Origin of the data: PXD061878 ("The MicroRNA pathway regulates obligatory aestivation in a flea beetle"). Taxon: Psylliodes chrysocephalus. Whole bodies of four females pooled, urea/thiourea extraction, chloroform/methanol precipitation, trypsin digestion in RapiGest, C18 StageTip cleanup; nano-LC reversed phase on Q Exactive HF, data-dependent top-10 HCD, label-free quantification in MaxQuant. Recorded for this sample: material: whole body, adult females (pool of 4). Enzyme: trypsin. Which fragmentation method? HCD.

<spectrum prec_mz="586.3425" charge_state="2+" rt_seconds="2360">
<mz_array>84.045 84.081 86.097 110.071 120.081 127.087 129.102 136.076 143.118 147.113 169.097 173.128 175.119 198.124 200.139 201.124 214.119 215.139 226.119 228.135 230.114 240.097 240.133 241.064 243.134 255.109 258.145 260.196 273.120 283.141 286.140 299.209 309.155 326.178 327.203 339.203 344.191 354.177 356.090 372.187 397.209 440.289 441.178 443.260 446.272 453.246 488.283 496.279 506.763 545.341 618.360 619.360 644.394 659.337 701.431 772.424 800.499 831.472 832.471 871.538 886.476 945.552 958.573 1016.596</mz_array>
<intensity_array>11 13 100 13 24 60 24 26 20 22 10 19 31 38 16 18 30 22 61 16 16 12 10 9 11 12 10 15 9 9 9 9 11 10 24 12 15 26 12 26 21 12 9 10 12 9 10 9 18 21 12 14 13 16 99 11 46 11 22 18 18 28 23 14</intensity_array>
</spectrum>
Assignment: GGVSAVGVVLASR
Certainty: firm, 99%
Precursor error: -1.4 ppm; From protein: Trifunctional purine biosynthetic protein adenosine-3 (PSYICH_LOCUS6474, A0A9P0CQ12); Position in protein: 330-342; Taxon: Psylliodes chrysocephalus
Labelled peaks: 86.097: immonium L/I; 175.119: y1; 214.119: b3; 228.135: int. AVG; 240.133: int. VSA-18; 258.145: int. VSA; 283.141: b4-18; 327.203: int. AVGV; 344.191: a5; 354.177: b5-18; 372.187: b5; 446.272: y4; 453.246: b6-18; 545.341: y5; 701.431: y7; 800.499: y8; 871.538: y9; 958.573: y10